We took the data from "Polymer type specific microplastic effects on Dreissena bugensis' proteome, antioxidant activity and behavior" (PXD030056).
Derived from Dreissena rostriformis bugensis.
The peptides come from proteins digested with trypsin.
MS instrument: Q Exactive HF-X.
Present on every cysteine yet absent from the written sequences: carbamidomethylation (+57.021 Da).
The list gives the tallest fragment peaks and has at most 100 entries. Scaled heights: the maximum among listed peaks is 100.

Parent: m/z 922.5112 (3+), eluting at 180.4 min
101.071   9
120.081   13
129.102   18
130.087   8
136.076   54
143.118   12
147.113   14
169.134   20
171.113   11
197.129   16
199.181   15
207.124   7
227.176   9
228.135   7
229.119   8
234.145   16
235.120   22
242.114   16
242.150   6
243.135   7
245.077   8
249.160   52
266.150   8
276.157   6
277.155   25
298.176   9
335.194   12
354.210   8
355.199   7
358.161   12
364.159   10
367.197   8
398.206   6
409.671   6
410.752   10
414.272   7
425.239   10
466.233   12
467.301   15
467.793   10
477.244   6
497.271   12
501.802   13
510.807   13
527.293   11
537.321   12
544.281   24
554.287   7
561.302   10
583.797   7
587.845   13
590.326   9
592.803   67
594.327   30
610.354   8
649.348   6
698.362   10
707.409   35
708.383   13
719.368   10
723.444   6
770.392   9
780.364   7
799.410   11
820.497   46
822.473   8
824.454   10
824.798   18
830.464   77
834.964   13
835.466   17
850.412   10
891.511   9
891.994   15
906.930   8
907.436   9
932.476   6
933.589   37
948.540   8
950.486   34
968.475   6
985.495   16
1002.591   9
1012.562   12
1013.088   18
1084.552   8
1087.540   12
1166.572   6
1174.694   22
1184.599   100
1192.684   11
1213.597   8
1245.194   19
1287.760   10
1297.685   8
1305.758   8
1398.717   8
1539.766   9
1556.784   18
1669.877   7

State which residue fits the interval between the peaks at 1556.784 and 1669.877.
Here the gap is 113.093, a match for leucine or isoleucine (L/I) with its residue mass of 113.084.

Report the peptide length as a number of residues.
It has 25 residues.

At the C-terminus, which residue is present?
Lysine [K].

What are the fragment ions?
101.071 is immonium Q, 129.102 is y1-H2O, 130.087 is y1-NH3, 136.076 is immonium Y, 147.113 is y1, 234.145 is y2, 249.160 is a2, 266.150 is PPA internal, 277.155 is b2, 335.194 is y3, 367.197 is PPAT internal, 398.206 is PATQ internal, 466.233 is y4, 477.244 is LPHE internal, 497.271 is PATQV internal, 544.281 is y9++, 583.797 is y10-H2O++, 592.803 is y10++, 594.327 is PPATQV internal, 610.354 is PATQVI internal, 649.348 is y11++, 719.368 is PHEILE internal, 770.392 is y14-NH3++, 830.464 is y23+++, 891.994 is y16++, 932.476 is y8-H2O, 948.540 is y17++, 950.486 is y8, 1087.540 is y9, 1166.572 is y10-H2O, 1184.599 is y10, 1192.684 is b11-NH3, 1245.194 is y23++, 1297.685 is y11, 1398.717 is y12, 1539.766 is y14-NH3, 1556.784 is y14, 1669.877 is y15

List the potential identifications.
#1 YLPPATQVILISATLPHEILEMTSK [0.99]